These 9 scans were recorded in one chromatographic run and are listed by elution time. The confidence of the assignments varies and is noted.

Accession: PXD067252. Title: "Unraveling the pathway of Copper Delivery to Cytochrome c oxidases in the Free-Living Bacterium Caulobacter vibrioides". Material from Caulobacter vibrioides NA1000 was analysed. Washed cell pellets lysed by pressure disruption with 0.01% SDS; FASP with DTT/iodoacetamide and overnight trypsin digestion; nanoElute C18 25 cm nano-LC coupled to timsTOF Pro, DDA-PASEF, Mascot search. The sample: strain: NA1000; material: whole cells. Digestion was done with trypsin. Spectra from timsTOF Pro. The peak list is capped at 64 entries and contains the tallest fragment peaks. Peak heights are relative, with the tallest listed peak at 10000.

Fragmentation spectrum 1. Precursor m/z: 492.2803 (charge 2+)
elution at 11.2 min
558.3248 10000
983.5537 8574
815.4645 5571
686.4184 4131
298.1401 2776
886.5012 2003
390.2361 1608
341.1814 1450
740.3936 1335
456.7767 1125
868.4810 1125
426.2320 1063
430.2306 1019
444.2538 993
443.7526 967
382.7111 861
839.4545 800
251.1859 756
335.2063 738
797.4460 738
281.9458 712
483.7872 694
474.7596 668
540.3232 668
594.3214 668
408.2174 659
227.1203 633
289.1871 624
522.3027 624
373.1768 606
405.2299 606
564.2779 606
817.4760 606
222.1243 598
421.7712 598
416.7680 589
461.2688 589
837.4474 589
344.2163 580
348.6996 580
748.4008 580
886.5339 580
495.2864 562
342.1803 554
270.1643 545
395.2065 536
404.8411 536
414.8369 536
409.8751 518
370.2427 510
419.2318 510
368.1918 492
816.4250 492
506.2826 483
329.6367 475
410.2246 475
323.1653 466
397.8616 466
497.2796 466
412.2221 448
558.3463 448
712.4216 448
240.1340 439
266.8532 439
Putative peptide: PAEKPATAAK
How sure: 0.99
Also possible: none found
Chemical formula: C43H74N12O14
Explained intensity: 63%
Backbone bonds with an ion: 8 of 9
Protein match: ATP synthase subunit beta (atpD, Q9A2V9)
Species: Caulobacter vibrioides
Cleavage: one end was not made by the enzyme
Fragment annotation: y3 at 289.1871; b3 at 298.1401; internal PATA at 341.1814; y4 at 390.2361; b9-H2O^2 at 410.2246; internal PATAA at 412.2221; b9^2 at 419.2318; b4 at 426.2320; y9^2 at 443.7526; y9^2 isotope at 444.2538; y5 at 461.2688; y6 at 558.3248; b6 at 594.3214; y7 at 686.4184; b8-H2O at 748.4008; y8-H2O at 797.4460; y8 at 815.4645; b9 at 837.4474; y9-H2O at 868.4810; y9 at 886.5012; precursor at 983.5537

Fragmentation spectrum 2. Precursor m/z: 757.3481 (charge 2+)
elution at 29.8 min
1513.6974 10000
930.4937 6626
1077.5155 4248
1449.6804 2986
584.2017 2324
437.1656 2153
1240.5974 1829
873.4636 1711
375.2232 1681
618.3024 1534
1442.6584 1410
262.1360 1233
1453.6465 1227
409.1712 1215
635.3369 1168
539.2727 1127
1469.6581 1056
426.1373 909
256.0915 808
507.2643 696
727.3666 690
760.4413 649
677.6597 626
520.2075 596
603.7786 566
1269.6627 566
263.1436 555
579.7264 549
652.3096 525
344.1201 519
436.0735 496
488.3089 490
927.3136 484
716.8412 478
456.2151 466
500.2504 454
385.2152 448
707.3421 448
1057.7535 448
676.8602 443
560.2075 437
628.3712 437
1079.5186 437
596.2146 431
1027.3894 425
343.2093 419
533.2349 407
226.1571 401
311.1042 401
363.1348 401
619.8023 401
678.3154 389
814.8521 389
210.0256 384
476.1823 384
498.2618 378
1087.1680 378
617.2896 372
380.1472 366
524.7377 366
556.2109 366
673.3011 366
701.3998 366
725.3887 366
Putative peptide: ASDYM[+15.9949]GN[+0.9840]GNVLLDK
How sure: 0.75
Also possible: ASDYM[+15.9949]GNGN[+0.9840]VLLDK, probability 0.25
The doubt is over which residue is modified.
Protein match: D-cysteine desulfhydrase (CCNA_02112, A0A0H3CB47)
Species: Caulobacter vibrioides
Fragment annotation (top candidate): b3-H2O at 256.0915; y2 at 262.1360; internal YM[+15.9949] at 311.1042; internal GN[+0.9840]GN at 344.1201; y3 at 375.2232; a4 at 409.1712; b4 at 437.1656; y4 at 488.3089; y10-CH4SO^2 at 507.2643; b5-CH4SO at 520.2075; y10^2 at 539.2727; a5 at 556.2109; b5 at 584.2017; y12^2 at 678.3154; y8 at 873.4636; b9 at 927.3136; y9 at 930.4937; y10 at 1077.5155; y11 at 1240.5974; y13 at 1442.6584

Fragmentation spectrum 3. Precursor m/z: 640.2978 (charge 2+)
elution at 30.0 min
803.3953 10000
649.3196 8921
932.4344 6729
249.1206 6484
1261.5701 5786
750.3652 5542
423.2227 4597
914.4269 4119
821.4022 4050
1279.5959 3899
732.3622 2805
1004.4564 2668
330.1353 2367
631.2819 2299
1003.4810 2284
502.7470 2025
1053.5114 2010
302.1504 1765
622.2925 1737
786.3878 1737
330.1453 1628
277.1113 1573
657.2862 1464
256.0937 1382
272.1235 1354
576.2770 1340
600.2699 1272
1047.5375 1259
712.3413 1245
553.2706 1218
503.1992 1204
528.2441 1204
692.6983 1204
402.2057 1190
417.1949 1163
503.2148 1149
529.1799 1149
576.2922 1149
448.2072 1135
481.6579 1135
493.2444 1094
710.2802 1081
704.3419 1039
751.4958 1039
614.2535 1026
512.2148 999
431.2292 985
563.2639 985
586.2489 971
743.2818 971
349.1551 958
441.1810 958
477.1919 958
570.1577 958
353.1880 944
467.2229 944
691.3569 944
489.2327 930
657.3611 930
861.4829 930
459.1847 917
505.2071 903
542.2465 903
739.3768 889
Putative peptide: EFAE[-18.0106]ATPEFEK
How sure: 0.90
Also possible: none found
Chemical formula: C59H82N12O20
Explained intensity: 47%
Backbone bonds with an ion: 6 of 10
Protein match: thioredoxin-dependent peroxiredoxin (CCNA_01745, A0A0H3C7B2)
Species: Caulobacter vibrioides
Fragment annotation: a2 at 249.1206; b3-H2O at 330.1453; y3 at 423.2227; b4-H2O at 441.1810; b4 at 459.1847; internal PEFE at 503.2148; b5-H2O at 512.2148; y5 at 649.3196; y6-H2O at 732.3622; y6 at 750.3652; y7-H2O at 803.3953; y7 at 821.4022; y8-H2O at 914.4269; y8 at 932.4344; y9 at 1003.4810

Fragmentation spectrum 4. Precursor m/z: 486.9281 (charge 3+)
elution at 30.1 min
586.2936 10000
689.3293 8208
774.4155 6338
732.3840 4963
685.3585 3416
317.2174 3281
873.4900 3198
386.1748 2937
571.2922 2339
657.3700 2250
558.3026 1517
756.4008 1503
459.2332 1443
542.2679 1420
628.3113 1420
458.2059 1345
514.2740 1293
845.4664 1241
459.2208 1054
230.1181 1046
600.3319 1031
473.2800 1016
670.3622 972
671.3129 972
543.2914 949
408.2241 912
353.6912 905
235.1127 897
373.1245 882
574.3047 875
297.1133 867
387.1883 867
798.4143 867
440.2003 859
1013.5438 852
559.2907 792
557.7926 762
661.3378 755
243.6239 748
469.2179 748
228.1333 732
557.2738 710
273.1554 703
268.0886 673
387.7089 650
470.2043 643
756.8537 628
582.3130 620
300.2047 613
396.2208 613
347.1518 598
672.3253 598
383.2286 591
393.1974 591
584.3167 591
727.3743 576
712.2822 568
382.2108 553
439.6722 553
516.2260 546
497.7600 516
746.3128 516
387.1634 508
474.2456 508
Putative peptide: RNDTVVLSS[-18.0106]GMIGK
How sure: 0.35
Also possible: RNDTVVLS[-18.0106]SGMIGK, probability 0.05; none of these, probability 0.60
The doubt is over which residue is modified.
Fragment annotation (top candidate): b4-H2O^2 at 235.1127; y3 at 317.2174; b3 at 386.1748; y8^2 at 387.7089; b4-H2O at 469.2179; b4-NH3 at 470.2043; b10-NH3^2 at 497.7600; y6-NH3 at 557.2738; y6 at 574.3047; b5 at 586.2936; a6 at 657.3700; y7 at 661.3378; b6 at 685.3585; y8-H2O at 756.4008; y8 at 774.4155; y9 at 873.4900

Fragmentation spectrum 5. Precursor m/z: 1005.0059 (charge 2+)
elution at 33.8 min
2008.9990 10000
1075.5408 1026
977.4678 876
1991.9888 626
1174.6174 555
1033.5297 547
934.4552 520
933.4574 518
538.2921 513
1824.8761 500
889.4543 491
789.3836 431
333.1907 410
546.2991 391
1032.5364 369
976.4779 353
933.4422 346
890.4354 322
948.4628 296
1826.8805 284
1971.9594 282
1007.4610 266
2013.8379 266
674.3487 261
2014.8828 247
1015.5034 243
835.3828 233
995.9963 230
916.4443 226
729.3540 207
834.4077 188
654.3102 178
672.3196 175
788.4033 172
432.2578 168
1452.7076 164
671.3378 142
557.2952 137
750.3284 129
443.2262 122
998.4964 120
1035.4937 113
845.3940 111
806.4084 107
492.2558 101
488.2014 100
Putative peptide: LAN[+0.9840]GSIDYVVSTNQNVASR
How sure: 0.70
Also possible: none of these, probability 0.30
Fragment annotation: y3 at 333.1907; y4 at 432.2578; y5 at 546.2991; b6 at 557.2952; b7-H2O at 654.3102; b7 at 672.3196; y6 at 674.3487; y7 at 788.4033; b8 at 835.3828; y8 at 889.4543; b9-H2O at 916.4443; b9 at 934.4552; y18^2 at 948.4628; y9 at 976.4779; precursor-H2O^2 at 995.9963; b10-H2O at 1015.5034; b10 at 1033.5297; y10 at 1075.5408; y11 at 1174.6174; y13 at 1452.7076; y17 at 1824.8761; precursor at 2008.9990

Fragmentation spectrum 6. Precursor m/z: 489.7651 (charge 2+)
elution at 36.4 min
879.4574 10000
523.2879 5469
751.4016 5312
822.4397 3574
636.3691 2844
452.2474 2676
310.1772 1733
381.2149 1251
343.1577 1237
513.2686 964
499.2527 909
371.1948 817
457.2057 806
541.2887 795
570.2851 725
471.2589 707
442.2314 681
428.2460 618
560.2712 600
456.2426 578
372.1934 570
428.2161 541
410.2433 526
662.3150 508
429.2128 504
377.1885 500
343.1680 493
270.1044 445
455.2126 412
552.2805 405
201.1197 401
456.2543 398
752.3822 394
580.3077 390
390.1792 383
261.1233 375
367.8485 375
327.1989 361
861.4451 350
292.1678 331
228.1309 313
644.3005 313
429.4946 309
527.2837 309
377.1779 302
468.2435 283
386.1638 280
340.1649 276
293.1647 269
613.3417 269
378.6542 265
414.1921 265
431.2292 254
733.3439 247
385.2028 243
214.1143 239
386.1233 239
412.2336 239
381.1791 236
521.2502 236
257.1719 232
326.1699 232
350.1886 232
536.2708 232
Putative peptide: VGADIAAAYK
How sure: 0.99
Also possible: none found
Chemical formula: C44H71N11O14
Explained intensity: 65%
Backbone bonds with an ion: 8 of 9
Protein match: Polyribonucleotide nucleotidyltransferase (pnp, B8GWZ0)
Species: Caulobacter vibrioides
Cleavage: one end was not made by the enzyme
Fragment annotation: b3 at 228.1309; y2-H2O at 292.1678; y2 at 310.1772; b4 at 343.1577; internal ADIA at 371.1948; y3 at 381.2149; y9-H2O^2 at 431.2292; y4 at 452.2474; b5 at 456.2426; y5 at 523.2879; b6 at 527.2837; b7-H2O at 580.3077; y6 at 636.3691; y7 at 751.4016; y8 at 822.4397; y9-H2O at 861.4451; y9 at 879.4574

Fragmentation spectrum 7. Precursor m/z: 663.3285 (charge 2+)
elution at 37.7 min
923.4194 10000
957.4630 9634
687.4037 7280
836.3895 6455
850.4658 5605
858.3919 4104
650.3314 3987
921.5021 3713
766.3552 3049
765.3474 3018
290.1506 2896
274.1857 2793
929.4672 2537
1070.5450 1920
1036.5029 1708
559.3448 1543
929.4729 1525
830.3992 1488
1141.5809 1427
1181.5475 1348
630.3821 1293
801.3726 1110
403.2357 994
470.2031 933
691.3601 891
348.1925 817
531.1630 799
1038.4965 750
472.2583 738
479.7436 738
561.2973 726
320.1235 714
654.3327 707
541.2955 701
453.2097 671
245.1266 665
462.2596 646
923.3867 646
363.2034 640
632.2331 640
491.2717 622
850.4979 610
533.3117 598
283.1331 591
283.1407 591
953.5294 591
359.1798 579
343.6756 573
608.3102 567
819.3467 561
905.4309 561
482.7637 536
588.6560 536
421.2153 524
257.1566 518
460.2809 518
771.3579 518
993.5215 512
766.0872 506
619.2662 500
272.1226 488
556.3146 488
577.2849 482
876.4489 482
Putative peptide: AAFLSAN[+0.9840]GFGDVR
How sure: 0.99
Also possible: none found
Chemical formula: C59H88N16O19
Explained intensity: 35%
Backbone bonds with an ion: 6 of 12
Protein match: N-acetylmuramate/N-acetylglucosamine kinase (amgK, Q9A2M2)
Species: Caulobacter vibrioides
Fragment annotation: y2-NH3 at 257.1566; internal GDV at 272.1226; y2 at 274.1857; b3 at 290.1506; internal N[+0.9840]GF at 320.1235; internal FLS at 348.1925; b4 at 403.2357; y9-H2O^2 at 453.2097; b5-H2O at 472.2583; b6 at 561.2973; y6 at 650.3314; precursor-H2O^2 at 654.3327; y7 at 765.3474; y8 at 836.3895; y9 at 923.4194; y10 at 1036.5029

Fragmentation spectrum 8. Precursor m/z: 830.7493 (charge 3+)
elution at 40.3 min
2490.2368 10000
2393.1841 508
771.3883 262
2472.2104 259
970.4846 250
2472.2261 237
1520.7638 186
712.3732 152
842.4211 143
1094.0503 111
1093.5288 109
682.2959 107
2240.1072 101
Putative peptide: PPGGFIAMAQPLKDGQVTFDDGTK
How sure: 0.90
Also possible: none found
Chemical formula: C111H172N28O35S
Explained intensity: 94%
Backbone bonds with an ion: 7 of 23
Protein match: Cytochrome c1 (CCNA_00507, A0A0H3C704)
Species: Caulobacter vibrioides
Cleavage: one end was not made by the enzyme
Fragment annotation: y6 at 682.2959; b14^2 at 712.3732; b8 at 771.3883; b9 at 842.4211; b10 at 970.4846; b21^2 at 1093.5288; y14 at 1520.7638; y23 at 2393.1841; precursor at 2490.2368

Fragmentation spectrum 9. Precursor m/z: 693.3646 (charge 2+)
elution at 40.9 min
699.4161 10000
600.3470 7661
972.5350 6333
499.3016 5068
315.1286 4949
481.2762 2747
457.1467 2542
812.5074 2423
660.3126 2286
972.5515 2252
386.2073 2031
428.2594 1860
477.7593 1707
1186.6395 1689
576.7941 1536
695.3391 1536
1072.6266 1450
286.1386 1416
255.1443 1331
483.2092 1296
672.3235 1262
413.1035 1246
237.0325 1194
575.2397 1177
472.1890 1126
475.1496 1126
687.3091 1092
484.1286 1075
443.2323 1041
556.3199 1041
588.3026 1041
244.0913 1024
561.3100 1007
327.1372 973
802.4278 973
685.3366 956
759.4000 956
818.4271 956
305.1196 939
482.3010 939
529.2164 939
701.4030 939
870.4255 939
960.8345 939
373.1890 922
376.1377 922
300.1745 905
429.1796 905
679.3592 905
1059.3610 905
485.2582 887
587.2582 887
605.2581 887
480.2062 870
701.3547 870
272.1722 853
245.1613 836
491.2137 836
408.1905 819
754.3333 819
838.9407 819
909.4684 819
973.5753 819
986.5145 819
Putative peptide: AGADVC[+57.0215]IVTAGVPR
How sure: 0.99
Also possible: none found
Chemical formula: C58H100N18O19S
Explained intensity: 46%
Backbone bonds with an ion: 9 of 13
Protein match: Malate dehydrogenase (mdh, B8GVT2)
Species: Caulobacter vibrioides
Cleavage: one end was not made by the enzyme
Fragment annotation: internal GAD at 244.0913; y2-NH3 at 255.1443; y2 at 272.1722; internal ADV at 286.1386; b4 at 315.1286; internal VC[+57.0215]I at 373.1890; y4 at 428.2594; y9-H2O^2 at 477.7593; y5 at 499.3016; y6 at 600.3470; b7 at 687.3091; y7 at 699.4161; y8 at 812.5074; y9 at 972.5350; y11 at 1186.6395